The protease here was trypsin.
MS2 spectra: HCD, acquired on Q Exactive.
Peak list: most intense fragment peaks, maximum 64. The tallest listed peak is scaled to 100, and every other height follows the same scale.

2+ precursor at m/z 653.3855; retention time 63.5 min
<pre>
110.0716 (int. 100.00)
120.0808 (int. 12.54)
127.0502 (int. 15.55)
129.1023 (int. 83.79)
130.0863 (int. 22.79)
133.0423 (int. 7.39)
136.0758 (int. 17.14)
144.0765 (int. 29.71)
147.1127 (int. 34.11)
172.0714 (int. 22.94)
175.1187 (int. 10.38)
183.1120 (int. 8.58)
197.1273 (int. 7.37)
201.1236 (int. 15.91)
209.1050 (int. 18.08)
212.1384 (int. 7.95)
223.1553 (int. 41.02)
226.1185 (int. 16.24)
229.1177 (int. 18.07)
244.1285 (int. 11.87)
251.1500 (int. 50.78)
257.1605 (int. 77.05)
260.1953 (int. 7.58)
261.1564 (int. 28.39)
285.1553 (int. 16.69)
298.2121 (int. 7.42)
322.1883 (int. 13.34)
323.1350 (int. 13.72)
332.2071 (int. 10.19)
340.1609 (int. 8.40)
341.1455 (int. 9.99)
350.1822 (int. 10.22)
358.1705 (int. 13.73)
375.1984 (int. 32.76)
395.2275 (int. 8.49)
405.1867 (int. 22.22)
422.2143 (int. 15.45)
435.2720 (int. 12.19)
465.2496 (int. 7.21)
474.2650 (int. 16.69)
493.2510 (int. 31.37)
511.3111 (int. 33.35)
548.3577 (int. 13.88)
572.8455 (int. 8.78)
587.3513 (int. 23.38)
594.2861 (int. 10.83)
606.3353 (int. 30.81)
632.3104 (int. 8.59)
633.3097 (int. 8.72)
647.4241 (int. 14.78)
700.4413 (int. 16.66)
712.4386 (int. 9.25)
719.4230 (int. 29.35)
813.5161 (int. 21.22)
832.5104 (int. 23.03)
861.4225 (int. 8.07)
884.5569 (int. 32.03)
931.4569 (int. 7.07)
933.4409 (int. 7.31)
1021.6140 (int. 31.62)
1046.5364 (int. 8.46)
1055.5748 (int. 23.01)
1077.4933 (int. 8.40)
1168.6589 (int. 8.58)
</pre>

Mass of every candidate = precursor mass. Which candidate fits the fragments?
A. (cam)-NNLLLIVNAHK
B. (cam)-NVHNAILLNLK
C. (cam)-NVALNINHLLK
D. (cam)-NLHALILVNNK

Which one? D, (cam)-NLHALILVNNK. b and y ions matched to peaks: 2 for A, 3 for B, 3 for C and 17 for D.

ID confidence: high
Annotated peaks:
y1+ 147.1127
y2+ 261.1564
y3+ 375.1984
y4+ 474.2650
y5+ 587.3513
y6+ 700.4413
y7+ 813.5161
y8+ 884.5569
y9+ 1021.6140
y9++ 511.3111
b1+ 172.0714
b2+ 285.1553
b3+ 422.2143
b4+ 493.2510
b5+ 606.3353
b6+ 719.4230
b7+ 832.5104
y1-H2O+ 129.1023
y1-NH3+ 130.0863
y2-NH3+ 244.1285
y3-NH3+ 358.1705
b3-NH3+ 405.1867
a1+ 144.0765
a2+ 257.1605
int. HA 209.1050
int. LH-CO 223.1553
int. LH 251.1500
int. ALI 298.2121
int. LHA 322.1883
int. LHAL 435.2720
imm H 110.0716